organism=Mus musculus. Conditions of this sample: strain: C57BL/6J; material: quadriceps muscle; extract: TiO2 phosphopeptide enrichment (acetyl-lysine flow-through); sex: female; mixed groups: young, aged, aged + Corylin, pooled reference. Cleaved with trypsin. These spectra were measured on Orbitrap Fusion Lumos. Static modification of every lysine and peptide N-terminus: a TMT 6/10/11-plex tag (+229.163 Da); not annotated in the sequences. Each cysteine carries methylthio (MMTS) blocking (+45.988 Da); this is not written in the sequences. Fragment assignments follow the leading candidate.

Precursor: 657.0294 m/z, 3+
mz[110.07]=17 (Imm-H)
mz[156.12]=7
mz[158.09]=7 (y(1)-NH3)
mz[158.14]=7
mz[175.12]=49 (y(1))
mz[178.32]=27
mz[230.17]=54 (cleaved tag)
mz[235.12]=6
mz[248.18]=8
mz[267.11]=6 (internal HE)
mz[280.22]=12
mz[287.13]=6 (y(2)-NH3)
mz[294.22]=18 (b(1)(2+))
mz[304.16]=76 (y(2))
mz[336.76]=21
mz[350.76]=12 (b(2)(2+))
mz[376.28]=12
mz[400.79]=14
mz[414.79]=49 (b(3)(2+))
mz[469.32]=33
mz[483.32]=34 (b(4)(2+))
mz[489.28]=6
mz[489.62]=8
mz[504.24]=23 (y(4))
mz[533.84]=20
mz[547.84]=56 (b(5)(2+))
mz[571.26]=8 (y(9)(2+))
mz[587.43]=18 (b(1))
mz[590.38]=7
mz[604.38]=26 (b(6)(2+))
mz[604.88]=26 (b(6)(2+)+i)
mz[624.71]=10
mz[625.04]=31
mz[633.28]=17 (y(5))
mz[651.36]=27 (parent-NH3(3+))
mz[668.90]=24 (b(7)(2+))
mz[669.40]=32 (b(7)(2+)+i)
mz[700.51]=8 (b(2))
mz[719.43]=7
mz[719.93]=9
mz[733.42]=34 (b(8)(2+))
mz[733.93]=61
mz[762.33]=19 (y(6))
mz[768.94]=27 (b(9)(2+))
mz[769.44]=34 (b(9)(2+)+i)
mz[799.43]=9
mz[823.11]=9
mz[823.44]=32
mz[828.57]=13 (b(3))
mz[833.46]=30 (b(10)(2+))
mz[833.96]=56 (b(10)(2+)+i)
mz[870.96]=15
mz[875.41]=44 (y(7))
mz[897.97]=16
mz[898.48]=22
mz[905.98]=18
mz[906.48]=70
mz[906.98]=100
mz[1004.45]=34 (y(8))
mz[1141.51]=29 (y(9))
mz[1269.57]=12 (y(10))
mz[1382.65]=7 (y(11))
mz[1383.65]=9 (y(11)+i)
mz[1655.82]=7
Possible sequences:
1) KIQHELEEAEER, toss-up, 50%
2) KLQHELEEAEER, toss-up, 50%
I/L variants: identical fragment masses.
Neutral mass: 1968.066 Da